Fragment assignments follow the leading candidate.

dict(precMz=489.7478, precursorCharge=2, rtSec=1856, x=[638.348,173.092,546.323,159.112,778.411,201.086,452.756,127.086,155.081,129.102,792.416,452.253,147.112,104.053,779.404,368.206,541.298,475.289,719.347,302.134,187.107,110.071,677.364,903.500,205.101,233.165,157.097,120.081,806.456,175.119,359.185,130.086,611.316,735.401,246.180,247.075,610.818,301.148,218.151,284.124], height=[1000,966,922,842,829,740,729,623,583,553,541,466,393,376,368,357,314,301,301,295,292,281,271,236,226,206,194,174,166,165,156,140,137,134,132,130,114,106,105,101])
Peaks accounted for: 173.092 a(2), 546.323 y(6), 778.411 y(8), 201.086 b(2), 129.102 y(1)-H2O, 147.112 y(1), 104.053 immonium M, 475.289 y(5), 302.134 b(3), 677.364 y(7), 130.086 y(1)-NH3, 246.180 y(2), 301.148 internal-ASAA, 284.124 b(3)-H2O
Candidate: AETMASAAVK (confidence 99%)
Modified residues: none | Elemental formula: C40H71N11O15S | Monoisotopic mass: 977.4852 Da | Mass error: -4.2 ppm | Bonds covered: 6 of 9 | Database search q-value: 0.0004 | Protein's organism: Cricetulus griseus | Observed mass: 977.481 Da | Residues the ladder does not order: A1-E2, S6-A8

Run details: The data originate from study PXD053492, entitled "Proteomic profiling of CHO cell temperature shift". Species: Cricetulus griseus. Cleavage enzyme: trypsin. The fragmentation method was HCD, and the measurements were made on Orbitrap Eclipse.